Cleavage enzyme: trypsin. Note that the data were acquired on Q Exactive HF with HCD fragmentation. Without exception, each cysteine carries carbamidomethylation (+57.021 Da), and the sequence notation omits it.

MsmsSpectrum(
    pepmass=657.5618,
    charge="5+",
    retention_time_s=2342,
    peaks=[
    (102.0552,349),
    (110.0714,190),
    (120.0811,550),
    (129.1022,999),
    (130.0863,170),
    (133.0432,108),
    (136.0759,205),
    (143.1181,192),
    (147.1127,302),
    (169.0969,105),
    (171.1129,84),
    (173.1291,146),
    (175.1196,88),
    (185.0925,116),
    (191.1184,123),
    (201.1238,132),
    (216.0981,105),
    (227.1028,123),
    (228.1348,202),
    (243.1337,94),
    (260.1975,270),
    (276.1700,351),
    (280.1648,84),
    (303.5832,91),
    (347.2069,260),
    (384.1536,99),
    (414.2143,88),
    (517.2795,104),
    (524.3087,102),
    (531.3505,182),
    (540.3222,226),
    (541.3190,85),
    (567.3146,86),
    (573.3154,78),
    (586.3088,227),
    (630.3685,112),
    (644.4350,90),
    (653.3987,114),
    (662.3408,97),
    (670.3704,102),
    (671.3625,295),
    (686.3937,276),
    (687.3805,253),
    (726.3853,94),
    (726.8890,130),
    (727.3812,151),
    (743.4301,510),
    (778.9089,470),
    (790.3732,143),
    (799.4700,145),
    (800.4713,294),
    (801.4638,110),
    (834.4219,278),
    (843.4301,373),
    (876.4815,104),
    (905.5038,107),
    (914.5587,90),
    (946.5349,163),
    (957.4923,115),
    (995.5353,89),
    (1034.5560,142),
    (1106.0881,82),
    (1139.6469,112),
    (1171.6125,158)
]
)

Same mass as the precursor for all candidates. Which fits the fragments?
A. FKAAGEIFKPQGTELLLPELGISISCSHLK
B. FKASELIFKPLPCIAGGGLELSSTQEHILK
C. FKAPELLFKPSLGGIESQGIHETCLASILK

FKAPELLFKPSLGGIESQGIHETCLASILK, listed as C. The b and y ion matches total 4 for A, 5 for B and 17 for C.

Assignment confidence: 99%
Interpreted peaks:
mz,ion
129.1022,y1-H2O
120.0811,immonium F
743.4301,b14^2+
778.9089,y14^2+
843.4301,y15^2+
276.1700,b2
102.0552,immonium E
147.1127,y1
671.3625,y12^2+
834.4219,y15-H2O^2+
686.3937,b6
260.1975,y2
347.2069,b3
586.3088,y10^2+
228.1348,int. LGG
143.1181,int. LG-CO
110.0714,immonium H
531.3505,y5
130.0863,y1-NH3
946.5349,b8
1171.6125,y10
173.1291,int. SL-CO
799.4700,b7
1034.5560,y9
201.1238,int. SL
726.8890,y13-H2O^2+ iso1
227.1028,int. PE
185.0925,int. PS
133.0432,immonium C(cam)
905.5038,y8
169.0969,int. AP
216.0981,int. SQ
243.1337,int. EL
726.3853,y13-H2O^2+
644.4350,y6
171.1129,int. LG